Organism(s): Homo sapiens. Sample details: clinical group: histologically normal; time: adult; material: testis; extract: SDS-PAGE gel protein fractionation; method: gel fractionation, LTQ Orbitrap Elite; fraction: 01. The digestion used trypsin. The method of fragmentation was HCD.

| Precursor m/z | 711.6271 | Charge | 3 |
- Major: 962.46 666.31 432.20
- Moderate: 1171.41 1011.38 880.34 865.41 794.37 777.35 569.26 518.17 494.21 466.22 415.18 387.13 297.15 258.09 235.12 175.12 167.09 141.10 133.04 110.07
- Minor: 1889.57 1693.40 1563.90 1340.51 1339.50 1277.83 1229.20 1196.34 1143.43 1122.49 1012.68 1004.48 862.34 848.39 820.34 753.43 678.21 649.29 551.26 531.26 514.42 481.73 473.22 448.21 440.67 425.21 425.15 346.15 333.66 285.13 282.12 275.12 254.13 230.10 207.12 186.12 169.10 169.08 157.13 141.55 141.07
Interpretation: [Acetyl]-AWGHPC[Carbamidomethyl]EMC[Carbamidomethyl]PAQPHPC[Carbamidomethyl]R (0.99)
Modified residues: acetylation on the N-terminus, carbamidomethylation on C6, carbamidomethylation on C9 and carbamidomethylation on C16 | Elemental formula: C89H129N29O25S4 | Explained intensity: 83% | Bonds covered: 10 of 16
Ion assignments: {"y1": 175.12, "y3": 432.20, "y4": 569.26, "y4^2": 285.13, "y5": 666.31, "y5^2": 333.66, "y6": 794.37, "y7": 865.41, "y8": 962.46, "y8^2": 481.73, "y9": 1122.49, "y13^2": 820.34, "b4": 494.21, "b7": 880.34, "b7^2": 440.67, "b8": 1011.38, "b9": 1171.41, "b11": 1339.50, "y3-NH3": 415.18, "y5-NH3": 649.29, "y6-NH3": 777.35, "y7-NH3": 848.39, "y8-NH3^2": 473.22, "b2-H2O": 282.12, "b7-H2O": 862.34, "a4": 466.22, "internal-PA-CO": 141.10, "internal-PA": 169.10, "internal-HP-CO": 207.12, "internal-PC[Carbamidomethyl]-CO": 230.10, "internal-HP": 235.12, "internal-PC[Carbamidomethyl]": 258.09, "internal-PAQ": 297.15, "internal-PC[Carbamidomethyl]E": 387.13, "internal-PC[Carbamidomethyl]EM": 518.17, "internal-PAQPH": 531.26, "internal-PC[Carbamidomethyl]EMC[Carbamidomethyl]": 678.21, "immonium H": 110.07, "immonium C(cam)": 133.04}